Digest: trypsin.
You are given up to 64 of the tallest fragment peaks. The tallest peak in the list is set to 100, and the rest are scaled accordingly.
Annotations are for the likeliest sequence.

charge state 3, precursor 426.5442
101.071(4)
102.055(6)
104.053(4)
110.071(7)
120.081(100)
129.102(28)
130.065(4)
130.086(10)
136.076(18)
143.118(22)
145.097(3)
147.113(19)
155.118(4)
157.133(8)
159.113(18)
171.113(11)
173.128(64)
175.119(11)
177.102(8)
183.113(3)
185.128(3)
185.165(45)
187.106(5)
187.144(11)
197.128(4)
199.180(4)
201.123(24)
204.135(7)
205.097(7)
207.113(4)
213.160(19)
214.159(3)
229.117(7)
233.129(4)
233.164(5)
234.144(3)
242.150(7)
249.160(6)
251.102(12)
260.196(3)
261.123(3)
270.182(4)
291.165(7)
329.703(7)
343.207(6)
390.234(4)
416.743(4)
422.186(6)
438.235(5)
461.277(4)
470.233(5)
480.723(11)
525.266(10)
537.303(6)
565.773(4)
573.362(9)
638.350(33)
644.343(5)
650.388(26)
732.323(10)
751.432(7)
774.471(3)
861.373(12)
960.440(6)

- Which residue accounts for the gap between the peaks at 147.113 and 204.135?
  The step is 57.022; glycine (G) has residue mass 57.021 and matches it.

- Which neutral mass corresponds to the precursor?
  The neutral mass is 1276.611 Da, from (m/z − 1.00728) × 3.

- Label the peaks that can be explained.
  120.081  F immonium
129.102  y1-H2O+
147.113  y1+
861.373  y7+
480.723  y8++
732.323  y6+
130.086  y1-NH3+
177.102  a2+
110.071  H immonium
205.097  b2+
204.135  y2+
422.186  y7-H2O++
102.055  E immonium
960.440  y8+
470.233  y4+
187.106  y2-NH3+
270.182  int GIV
565.773  y10++

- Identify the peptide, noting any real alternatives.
  FGIVEFDHEGK
Match probability: 0.99
Next best: none close

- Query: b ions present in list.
  b2.

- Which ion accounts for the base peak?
  The ion at m/z 120.081 is F immonium, corresponding to the immonium ion of phenylalanine.